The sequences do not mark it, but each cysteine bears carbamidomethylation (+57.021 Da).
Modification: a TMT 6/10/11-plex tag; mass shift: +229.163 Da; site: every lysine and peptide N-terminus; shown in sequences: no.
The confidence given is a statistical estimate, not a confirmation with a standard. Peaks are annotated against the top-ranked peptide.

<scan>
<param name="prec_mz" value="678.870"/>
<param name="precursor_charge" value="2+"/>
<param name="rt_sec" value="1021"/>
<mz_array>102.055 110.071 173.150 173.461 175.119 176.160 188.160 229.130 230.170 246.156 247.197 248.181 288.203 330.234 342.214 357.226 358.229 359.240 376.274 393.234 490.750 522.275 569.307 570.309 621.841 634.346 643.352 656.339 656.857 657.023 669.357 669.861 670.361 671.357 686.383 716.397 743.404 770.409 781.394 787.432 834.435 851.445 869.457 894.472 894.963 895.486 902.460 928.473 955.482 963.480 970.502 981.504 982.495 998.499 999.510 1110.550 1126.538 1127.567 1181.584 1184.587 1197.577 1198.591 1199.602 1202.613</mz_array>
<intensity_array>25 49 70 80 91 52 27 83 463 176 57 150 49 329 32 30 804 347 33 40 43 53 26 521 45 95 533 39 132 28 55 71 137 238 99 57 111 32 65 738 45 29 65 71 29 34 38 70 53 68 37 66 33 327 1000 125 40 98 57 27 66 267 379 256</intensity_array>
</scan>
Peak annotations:
- 246.156: y2 +RA
- 359.240: y3 +L
- 686.383: y6 +PTE
- 787.432: y7 +T
- 902.460: y8 +D
- 999.510: y9 +P
- 358.229: b1 +Q
- 570.309: b3 +PD
- 671.357: b4 +T
- 869.457: b6 +PT
- 998.499: b7 +E
- 634.346: b9++ +LR
- 229.130: y2-NH3
- 342.214: y3-NH3
- 669.357: y6-NH3
- 770.409: y7-NH3
- 981.504: y9-H2O
- 851.445: b6-H2O
- 330.234: a1
- 970.502: a7
- 669.861: prec-H2O++
- 670.361: prec-NH3++
- 102.055: Imm-E
- 230.170: whole tag
Best hit: QPDTPTELRA (prob. 0.99)
Mods: only the fixed ones
Theoretical neutral mass: 1355.7248 Da
Intensity explained: 62%
Bond coverage: 8 of 9
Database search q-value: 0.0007
Protein: Maleylacetoacetate isomerase (GSTZ1, O43708)
Protein positions: 207-216
Likely also present: YETTGLSEAR, 2+, precursor 678.36. Ions: y1 175.119, b2 522.275, b5 781.394, y8 834.435, b6 894.472, y9 963.480, b8 1110.550, b9 1181.584

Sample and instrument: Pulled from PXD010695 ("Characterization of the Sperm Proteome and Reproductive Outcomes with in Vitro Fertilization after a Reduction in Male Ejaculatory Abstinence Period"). This sample is of Homo sapiens origin. Recorded for this sample: material: sperm from semen; clinical group: normal. Enzyme: trypsin. The instrument was Orbitrap Fusion, and the fragmentation method was HCD.